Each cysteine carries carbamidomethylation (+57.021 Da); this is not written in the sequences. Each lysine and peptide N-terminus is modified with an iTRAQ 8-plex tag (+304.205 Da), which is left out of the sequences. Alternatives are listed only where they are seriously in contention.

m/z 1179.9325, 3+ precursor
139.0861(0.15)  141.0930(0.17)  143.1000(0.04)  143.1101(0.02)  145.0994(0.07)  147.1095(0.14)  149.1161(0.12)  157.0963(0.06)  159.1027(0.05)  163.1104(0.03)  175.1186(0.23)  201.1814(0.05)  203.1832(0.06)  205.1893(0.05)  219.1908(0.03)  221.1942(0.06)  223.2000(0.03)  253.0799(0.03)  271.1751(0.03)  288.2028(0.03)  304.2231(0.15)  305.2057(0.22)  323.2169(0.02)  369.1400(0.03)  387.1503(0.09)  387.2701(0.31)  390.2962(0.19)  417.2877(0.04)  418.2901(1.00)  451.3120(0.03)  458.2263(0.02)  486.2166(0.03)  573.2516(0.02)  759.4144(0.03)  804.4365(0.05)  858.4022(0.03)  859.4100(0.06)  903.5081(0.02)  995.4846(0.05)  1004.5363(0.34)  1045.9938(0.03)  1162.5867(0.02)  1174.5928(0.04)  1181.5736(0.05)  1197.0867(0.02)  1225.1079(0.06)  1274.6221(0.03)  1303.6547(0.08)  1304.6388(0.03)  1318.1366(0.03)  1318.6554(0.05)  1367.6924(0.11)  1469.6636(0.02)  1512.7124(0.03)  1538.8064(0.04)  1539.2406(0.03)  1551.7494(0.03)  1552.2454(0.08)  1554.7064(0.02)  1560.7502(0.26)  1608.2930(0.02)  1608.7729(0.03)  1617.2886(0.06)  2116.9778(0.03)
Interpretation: LPSSDVSVGTTVTPTGW(+31.99)GRPSDSASGISDVLR - 35%
Precursor neutral mass: 3536.776 Da
Interpreted peaks:
139.0861(0.15) [none]  141.0930(0.17) [none]  143.1000(0.04) [none]  143.1101(0.02) [none]  145.0994(0.07) [none]  147.1095(0.14) [none]  149.1161(0.12) [none]  157.0963(0.06) [internal-VG]  159.1027(0.05) [none]  163.1104(0.03) [none]  175.1186(0.23) [y1]  201.1814(0.05) [none]  203.1832(0.06) [none]  205.1893(0.05) [none]  219.1908(0.03) [none]  221.1942(0.06) [none]  223.2000(0.03) [none]  253.0799(0.03) [none]  271.1751(0.03) [y2-NH3]  288.2028(0.03) [y2]  304.2231(0.15) [none]  305.2057(0.22) [none]  323.2169(0.02) [none]  369.1400(0.03) [none]  387.1503(0.09) [internal-PSSD]  387.2701(0.31) [y3]  390.2962(0.19) [a1]  417.2877(0.04) [none]  418.2901(1.00) [b1]  451.3120(0.03) [none]  458.2263(0.02) [none]  486.2166(0.03) [internal-PSSDV]  573.2516(0.02) [internal-PSSDVS]  759.4144(0.03) [none]  804.4365(0.05) [b5]  858.4022(0.03) [none]  859.4100(0.06) [y16-NH3^2+]  903.5081(0.02) [b6]  995.4846(0.05) [y19^2+]  1004.5363(0.34) [y10]  1045.9938(0.03) [y20^2+]  1162.5867(0.02) [none]  1174.5928(0.04) [none]  1181.5736(0.05) [none]  1197.0867(0.02) [none]  1225.1079(0.06) [y24^2+]  1274.6221(0.03) [y25^2+]  1303.6547(0.08) [y13]  1304.6388(0.03) [none]  1318.1366(0.03) [y26^2+]  1318.6554(0.05) [none]  1367.6924(0.11) [y27^2+]  1469.6636(0.02) [none]  1512.7124(0.03) [none]  1538.8064(0.04) [none]  1539.2406(0.03) [none]  1551.7494(0.03) [y31-H2O^2+]  1552.2454(0.08) [y31-NH3^2+]  1554.7064(0.02) [none]  1560.7502(0.26) [y31^2+]  1608.2930(0.02) [none]  1608.7729(0.03) [none]  1617.2886(0.06) [b30-NH3^2+]  2116.9778(0.03) [none]

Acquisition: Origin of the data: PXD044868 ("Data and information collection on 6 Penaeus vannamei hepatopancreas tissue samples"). Species of origin: Penaeus vannamei. Sample details: material: hepatopancreas; treatment: white spot syndrome virus infection; time: 12 h post infection. Cleaved with trypsin. Spectra were acquired on Q Exactive HF.